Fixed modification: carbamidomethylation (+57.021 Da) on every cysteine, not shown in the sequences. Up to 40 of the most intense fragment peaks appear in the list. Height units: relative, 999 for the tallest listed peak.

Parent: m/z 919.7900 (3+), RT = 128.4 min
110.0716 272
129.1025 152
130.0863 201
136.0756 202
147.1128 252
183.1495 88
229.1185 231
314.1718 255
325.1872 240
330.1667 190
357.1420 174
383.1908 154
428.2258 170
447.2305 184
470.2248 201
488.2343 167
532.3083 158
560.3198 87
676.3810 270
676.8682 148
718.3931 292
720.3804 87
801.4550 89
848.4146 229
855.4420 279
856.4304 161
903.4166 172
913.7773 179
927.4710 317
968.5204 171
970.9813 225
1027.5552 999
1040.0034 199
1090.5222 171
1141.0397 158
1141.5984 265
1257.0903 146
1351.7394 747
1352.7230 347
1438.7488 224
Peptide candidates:
1. VDVYTTHSPAGTSVQNMLHWSQAVK as its M+1 isotope - fairly high, 85%
Modified residues: none
Calculated mass: 2755.3388 Da
Matched intensity: 36%
Bond coverage: 8 of 24
Species: Homo sapiens
Observed mass: 2756.348 Da (M+1 peak)
Annotated peaks: 147.11 y1, 532.31 y5, 718.39 y6, 855.44 y7, 428.23 y7++, 968.52 y8, 927.47 y17++, 970.98 y18++, 314.17 b3, 903.42 b8, 129.10 y1-H2O, 130.09 y1-NH3, 913.78 prec-NH3+++, 110.07 imm(H), 136.08 imm(Y)

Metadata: Source organism: Homo sapiens. Conditions of this sample: material: prostate tissue, formalin-fixed paraffin-embedded; method: Super-SILAC spike-in standard, SAX fractionation, Q Exactive; extract: whole cell protein extract, FASP digest. Peptides were generated by digestion with trypsin. For these spectra the fragmentation method was HCD.